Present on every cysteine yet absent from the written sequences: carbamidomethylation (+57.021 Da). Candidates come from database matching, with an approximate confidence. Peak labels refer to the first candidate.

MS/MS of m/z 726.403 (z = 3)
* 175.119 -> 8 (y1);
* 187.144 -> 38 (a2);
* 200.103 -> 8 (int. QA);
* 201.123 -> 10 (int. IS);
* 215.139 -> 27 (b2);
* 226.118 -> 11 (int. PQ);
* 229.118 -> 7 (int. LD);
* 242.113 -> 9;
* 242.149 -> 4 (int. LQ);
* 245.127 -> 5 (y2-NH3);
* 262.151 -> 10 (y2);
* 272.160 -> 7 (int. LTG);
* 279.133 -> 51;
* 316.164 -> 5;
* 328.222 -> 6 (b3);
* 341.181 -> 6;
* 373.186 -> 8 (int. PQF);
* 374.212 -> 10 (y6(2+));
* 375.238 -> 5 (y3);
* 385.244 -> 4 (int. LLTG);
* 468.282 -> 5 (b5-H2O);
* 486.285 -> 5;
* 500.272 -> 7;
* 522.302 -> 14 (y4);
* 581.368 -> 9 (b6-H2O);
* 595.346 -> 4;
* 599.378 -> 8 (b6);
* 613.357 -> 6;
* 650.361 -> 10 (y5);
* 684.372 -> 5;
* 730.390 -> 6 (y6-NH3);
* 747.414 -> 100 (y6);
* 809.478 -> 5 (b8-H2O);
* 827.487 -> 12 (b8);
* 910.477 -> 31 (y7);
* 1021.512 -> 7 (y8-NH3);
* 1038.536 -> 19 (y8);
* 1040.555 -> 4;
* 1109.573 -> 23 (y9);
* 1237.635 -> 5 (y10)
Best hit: TLLTGLLDLQAQYPQFISR [confident]
PTMs: none | Explained intensity: 81% | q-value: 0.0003 | Organism: Mus musculus | Neutral mass: 2176.187 Da | Residues the ladder does not order: T1-L2, T4-L6, L7-D8

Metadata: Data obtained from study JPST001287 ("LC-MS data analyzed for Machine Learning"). Source species: Mus musculus. Enzymatic digestion was performed using trypsin. Spectra from Q Exactive.